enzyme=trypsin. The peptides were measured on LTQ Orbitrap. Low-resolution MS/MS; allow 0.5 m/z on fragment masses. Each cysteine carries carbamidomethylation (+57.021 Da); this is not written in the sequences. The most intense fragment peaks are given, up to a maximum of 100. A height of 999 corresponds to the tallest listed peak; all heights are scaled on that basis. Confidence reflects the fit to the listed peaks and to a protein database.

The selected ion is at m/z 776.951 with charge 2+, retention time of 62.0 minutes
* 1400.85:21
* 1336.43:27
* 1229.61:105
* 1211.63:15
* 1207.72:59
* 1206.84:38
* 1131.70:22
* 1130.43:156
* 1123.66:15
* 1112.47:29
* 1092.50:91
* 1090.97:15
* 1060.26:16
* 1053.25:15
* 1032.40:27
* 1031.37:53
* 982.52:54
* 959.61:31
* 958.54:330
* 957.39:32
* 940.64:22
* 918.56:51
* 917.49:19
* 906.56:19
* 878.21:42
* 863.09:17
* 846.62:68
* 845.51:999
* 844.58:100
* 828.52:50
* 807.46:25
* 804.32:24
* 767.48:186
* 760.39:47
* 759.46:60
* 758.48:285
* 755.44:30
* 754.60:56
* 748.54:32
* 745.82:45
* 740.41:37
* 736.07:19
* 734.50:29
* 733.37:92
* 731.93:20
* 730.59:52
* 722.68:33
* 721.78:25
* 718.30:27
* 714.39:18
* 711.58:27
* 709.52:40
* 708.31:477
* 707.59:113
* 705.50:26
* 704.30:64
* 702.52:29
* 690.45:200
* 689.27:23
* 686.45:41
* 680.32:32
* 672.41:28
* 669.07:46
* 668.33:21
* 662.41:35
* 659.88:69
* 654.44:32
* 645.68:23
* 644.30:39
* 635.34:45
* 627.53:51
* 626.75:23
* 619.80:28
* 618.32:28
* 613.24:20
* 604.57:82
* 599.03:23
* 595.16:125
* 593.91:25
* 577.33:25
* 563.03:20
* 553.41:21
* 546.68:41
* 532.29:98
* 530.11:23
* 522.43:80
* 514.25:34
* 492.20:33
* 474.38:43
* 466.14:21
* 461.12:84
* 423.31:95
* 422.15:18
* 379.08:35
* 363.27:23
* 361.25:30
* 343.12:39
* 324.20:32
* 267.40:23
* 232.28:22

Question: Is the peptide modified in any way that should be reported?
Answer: Yes, the peptide carries a heavy SILAC label on K5 and a heavy SILAC label on K14.

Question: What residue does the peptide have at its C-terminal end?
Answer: Lysine (K).

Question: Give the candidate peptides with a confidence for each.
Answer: SEEDK(+6.02)IPLLVVGNK(+6.02) 99%

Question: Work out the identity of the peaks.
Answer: y3 = 324.20; y4 or y8 2+ = 423.31; b4 = 461.12; y5 = 522.43; b5 = 595.16; y11 2+ = 604.57; y6-NH3 = 618.32; y6 = 635.34; a6 = 680.32; b6 = 708.31; y13 2+ = 733.37; y7 = 748.54; y8-NH3 = 828.52; y8 = 845.51; y8 iso1 = 846.62; b8 = 918.56; y9 = 958.54; y9 iso1 = 959.61; y10 = 1092.50; b10-H2O = 1112.47; b10 = 1130.43; y11 = 1207.72; b11-H2O = 1211.63; b11 = 1229.61; b13 = 1400.85

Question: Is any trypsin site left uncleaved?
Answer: None.

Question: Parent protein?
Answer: Ras-related protein Ral-B (Ralb, Q9JIW9), residues 116 to 129.

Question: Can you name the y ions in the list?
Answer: y3, y5, y6, y7, y8, y9, y10, y11 and y13.